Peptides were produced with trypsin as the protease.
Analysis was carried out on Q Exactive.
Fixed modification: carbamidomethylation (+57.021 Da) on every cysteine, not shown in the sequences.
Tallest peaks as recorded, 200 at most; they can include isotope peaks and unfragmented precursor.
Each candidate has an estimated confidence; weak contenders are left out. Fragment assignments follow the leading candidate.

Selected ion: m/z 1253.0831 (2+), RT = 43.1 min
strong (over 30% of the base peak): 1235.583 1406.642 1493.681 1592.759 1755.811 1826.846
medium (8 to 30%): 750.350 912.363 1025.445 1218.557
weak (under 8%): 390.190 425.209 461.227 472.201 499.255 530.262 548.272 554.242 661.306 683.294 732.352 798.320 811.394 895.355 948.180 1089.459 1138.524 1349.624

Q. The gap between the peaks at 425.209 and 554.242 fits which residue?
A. The two peaks differ by 129.033; this matches glutamate (E), residue mass 129.043.

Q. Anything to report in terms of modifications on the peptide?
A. No modifications to list.

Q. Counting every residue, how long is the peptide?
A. 22 residues in total.

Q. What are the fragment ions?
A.
* 1493.68 = y13
* 1755.81 = y15
* 1235.58 = y10
* 1592.76 = y14
* 1826.85 = y16
* 1406.64 = y12
* 1025.45 = y8
* 912.36 = y7
* 750.35 = b7
* 1218.56 = y10-NH3
* 1349.62 = y11
* 798.32 = y6
* 683.29 = y5
* 554.24 = y4
* 425.21 = y3
* 661.31 = b6-H2O
* 530.26 = b5-H2O
* 1138.52 = y9
* 732.35 = b7-H2O
* 472.20 = internal LNDE
* 548.27 = b5

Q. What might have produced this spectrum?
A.
1) FLEASMAYVSGNPILNDEEYDK	99%

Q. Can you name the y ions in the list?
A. y3, y4, y5, y6, y7, y8, y9, y10, y11, y12, y13, y14, y15 and y16.

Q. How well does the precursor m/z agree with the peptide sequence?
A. Referenced to the computed m/z of 1253.0781, the error is +4.0 ppm.

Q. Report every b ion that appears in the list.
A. b5 and b7.

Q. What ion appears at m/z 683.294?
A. What appears at m/z 683.294 is y5, namely the last 5 residues (EEYDK), charge 1+.